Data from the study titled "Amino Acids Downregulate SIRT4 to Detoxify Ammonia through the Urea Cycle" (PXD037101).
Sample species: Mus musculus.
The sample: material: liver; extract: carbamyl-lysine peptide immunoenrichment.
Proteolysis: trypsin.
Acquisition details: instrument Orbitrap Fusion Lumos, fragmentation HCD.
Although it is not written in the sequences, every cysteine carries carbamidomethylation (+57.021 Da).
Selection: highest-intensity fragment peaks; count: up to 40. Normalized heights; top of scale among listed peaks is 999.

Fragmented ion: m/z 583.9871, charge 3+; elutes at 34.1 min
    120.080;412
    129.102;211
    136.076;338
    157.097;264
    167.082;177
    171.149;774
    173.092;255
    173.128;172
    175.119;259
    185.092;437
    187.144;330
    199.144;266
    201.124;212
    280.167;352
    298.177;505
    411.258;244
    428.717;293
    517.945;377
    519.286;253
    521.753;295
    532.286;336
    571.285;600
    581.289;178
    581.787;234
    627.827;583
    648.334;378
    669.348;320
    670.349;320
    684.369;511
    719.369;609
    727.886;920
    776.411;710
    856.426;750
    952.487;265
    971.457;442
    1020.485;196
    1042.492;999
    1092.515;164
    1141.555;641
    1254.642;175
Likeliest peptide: VVPSLLVADHAESSAVR
Conf.: 99%
Also possible: none
Mods: none | Formula: C76H128N22O25 | Calculated monoisotopic mass: 1748.9421 Da | Precursor mass error: -1.5 ppm | Intensity explained: 77% | Order not fixed by the main ion series: S13-V16
Peak annotations:
175.12 → y1+
519.29 → y5+
648.33 → y6+
719.37 → y7+
856.43 → y8+
428.72 → y8++
971.46 → y9+
1042.49 → y10+
521.75 → y10++
1141.56 → y11+
571.29 → y11++
1254.64 → y12+
627.83 → y12++
684.37 → y13++
727.89 → y14++
776.41 → y15++
517.95 → y15+++
199.14 → b2+
171.15 → a2+
157.10 → int(PS-CO)
167.08 → int(PS-H2O)
173.13 → int(SL-CO)
185.09 → int(PS)
201.12 → int(SL)
280.17 → int(PSL-H2O)
298.18 → int(PSL)
411.26 → int(PSLL)